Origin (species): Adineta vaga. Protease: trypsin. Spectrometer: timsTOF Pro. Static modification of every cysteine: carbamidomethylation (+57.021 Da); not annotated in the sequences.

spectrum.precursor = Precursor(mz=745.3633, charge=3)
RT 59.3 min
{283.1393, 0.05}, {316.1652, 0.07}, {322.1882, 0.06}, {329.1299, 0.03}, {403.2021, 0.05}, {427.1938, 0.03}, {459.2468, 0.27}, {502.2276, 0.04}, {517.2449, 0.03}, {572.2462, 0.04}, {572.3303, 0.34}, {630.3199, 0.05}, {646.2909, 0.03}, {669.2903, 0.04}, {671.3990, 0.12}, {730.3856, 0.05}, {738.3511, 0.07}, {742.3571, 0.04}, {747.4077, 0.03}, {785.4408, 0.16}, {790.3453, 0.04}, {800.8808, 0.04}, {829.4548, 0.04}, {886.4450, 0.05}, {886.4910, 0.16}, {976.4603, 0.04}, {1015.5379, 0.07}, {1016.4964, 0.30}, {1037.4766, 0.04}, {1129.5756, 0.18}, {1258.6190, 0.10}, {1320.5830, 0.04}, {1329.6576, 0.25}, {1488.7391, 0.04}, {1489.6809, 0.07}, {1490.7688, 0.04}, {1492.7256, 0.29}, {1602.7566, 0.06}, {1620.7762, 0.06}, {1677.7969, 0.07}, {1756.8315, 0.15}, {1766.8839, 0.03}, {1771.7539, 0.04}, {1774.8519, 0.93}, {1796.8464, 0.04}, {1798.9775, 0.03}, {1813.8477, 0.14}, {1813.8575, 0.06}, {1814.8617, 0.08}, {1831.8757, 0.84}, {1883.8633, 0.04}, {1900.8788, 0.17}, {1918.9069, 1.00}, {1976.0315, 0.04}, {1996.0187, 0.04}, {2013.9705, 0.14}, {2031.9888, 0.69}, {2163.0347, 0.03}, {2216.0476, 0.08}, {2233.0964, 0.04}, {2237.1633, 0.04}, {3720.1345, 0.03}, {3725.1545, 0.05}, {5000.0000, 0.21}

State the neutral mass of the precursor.
Subtract 1.00728 from the m/z and multiply the result by 3: 2233.068 Da.

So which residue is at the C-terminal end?
Arginine, R.

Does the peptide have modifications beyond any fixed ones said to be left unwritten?
No, nothing to report.

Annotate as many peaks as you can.
y17+ 1918.9069
y15+ 1774.8519
y16+ 1831.8757
y18+ 2031.9888
y4+ 572.3303
y18++ 1016.4964
y12+ 1492.7256
y3+ 459.2468
y11+ 1329.6576
y9+ 1129.5756
y7+ 886.4910
y6+ 785.4408
y15-H2O+ 1756.8315
y18-H2O+ 2013.9705
y5+ 671.3990
y10+ 1258.6190
y16-NH3+ 1814.8617
y12-NH3++ 738.3511
y14+ 1677.7969
y8+ 1015.5379
y16-H2O+ 1813.8575
y13+ 1620.7762
y13-H2O+ 1602.7566
y2+ 322.1882
internal PGQ 283.1393
b4+ 403.2021
b8+ 742.3571
b10+ 976.4603
internal PGQYA 517.2449
y19+ 2163.0347

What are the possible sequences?
AMLSGPGQYAENETNVIHFR
How sure: almost certain
Alternatives: none found

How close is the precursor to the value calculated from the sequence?
Error in ppm: +4.2 (calculated m/z 745.3601).

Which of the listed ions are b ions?
b4, b8 and b10.

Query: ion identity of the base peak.
It is y17+ at m/z 1918.9069: the last 17 residues (SGPGQYAENETNVIHFR), charge 1+.